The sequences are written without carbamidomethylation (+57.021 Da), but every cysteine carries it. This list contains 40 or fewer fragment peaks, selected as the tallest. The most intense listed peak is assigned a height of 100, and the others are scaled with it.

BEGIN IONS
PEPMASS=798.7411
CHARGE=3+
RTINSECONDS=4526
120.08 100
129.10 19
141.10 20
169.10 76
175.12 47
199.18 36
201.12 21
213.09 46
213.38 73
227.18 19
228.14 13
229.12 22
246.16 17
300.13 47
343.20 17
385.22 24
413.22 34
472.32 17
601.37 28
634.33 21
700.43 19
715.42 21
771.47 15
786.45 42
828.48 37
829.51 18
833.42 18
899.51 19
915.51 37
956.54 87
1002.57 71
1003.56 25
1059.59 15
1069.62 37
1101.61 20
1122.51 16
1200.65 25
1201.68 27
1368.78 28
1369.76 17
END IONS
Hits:
1) GGFPDGCFQTLLVSSGAVEAILR 0.90
Modified residues: only the fixed ones
Chemical formula: C106H168N28O33S
Mass error: -1.4 ppm
Backbone bonds with an ion: 9 of 22
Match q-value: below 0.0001
Source protein: Succinate-semialdehyde dehydrogenase [NADP(+)] 1 (gabD1, P9WNX9)
Protein positions: 176-198
Protein's organism: Mycobacterium tuberculosis
Stretches of unproven order: G1-L12, A20-L22
What each peak is: {"y1": 175.12, "y4": 472.32, "y5": 601.37, "y6": 700.43, "y7": 771.47, "y8": 828.48, "y9": 915.51, "y10": 1002.57, "y11": 1101.61, "int QTL": 343.20, "imm. F": 120.08}

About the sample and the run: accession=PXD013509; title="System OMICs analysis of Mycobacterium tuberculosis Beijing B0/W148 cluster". Sampled organism(s): Mycobacterium tuberculosis. Sample conditions: material: cells; medium: Middlebrook 7H9 with OADC; extract: whole-cell lysate, in-gel trypsin digest. The protein sample was treated with trypsin for digestion. The instrument was Q Exactive.